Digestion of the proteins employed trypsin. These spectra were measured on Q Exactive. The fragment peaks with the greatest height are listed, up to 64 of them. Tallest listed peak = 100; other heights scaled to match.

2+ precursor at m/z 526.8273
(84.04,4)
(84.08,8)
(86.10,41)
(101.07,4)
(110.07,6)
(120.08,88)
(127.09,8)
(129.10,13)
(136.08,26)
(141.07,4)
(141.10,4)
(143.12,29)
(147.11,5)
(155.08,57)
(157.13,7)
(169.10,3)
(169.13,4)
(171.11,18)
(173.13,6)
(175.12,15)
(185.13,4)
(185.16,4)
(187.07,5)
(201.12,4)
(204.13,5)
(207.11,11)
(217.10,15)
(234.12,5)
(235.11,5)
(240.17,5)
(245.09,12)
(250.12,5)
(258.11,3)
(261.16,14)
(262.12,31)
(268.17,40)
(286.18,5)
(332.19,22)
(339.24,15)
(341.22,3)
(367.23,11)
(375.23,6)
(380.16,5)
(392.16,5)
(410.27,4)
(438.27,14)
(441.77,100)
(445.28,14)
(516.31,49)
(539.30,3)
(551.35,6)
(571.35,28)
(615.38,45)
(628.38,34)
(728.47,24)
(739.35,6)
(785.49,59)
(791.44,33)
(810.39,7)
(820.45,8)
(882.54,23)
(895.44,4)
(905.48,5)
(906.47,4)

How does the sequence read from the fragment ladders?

Charge 2+ and m/z 526.8273 put the neutral mass of the precursor at 1051.640 Da.

y series (read from the C-terminus; start 19.018, water plus a proton):
y1 147.11: +128.09 = K
y2 204.13: +57.02 = G
y3 261.16: +57.03 = G
y4 332.19: +71.03 = A
y5 445.28: +113.09 = L/I
y6 516.31: +71.03 = A
y7 615.38: +99.07 = V
y8 728.47: +113.09 = L/I
y9 785.49: +57.02 = G
y10 882.54: +97.05 = P
What remains between the final y ion and the whole peptide (MH+)? 170.11 = a gap that could be A + V, or G + L/I

Beginning at a proton (1.007), read the b ions from the N-terminus:
b2 171.11: +170.10 = a gap that could be A + V, or G + L/I
b3 268.17: +97.06 = P
b5 438.27: +170.10 = a gap that could be A + V, or G + L/I

What the steps support is [gap 170.10]PGLVALAGGK; they leave the rest open. Read L as L or I.

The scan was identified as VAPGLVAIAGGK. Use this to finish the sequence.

- VA: calculated 170.106, observed 170.10
Calculated mass 1051.639 Da; observed 1051.640 Da.

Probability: 99%
Ions assigned:
  147.11 y1
  204.13 y2
  261.16 y3
  332.19 y4
  445.28 y5
  516.31 y6
  615.38 y7
  728.47 y8
  785.49 y9
  882.54 y10
  441.77 y10++
  171.11 b2
  268.17 b3
  438.27 b5
  129.10 y1-H2O
  143.12 a2
  240.17 a3
  410.27 a5
  127.09 int PG-CO
  141.10 int AP-CO
  155.08 int PG
  157.13 int AI-CO
  169.10 int AP
  185.13 int AI
  341.22 int GLVA
  367.23 int PGLV
  551.35 int PGLVAI
  84.08 imm(K-NH3)
  86.10 imm(L/I)
Probably mixed in: FNYGPVTVR (2+), giving y1 175.12, b2 262.12, y3 375.23, y5 571.35, y6 628.38, y7 791.44, y8 905.48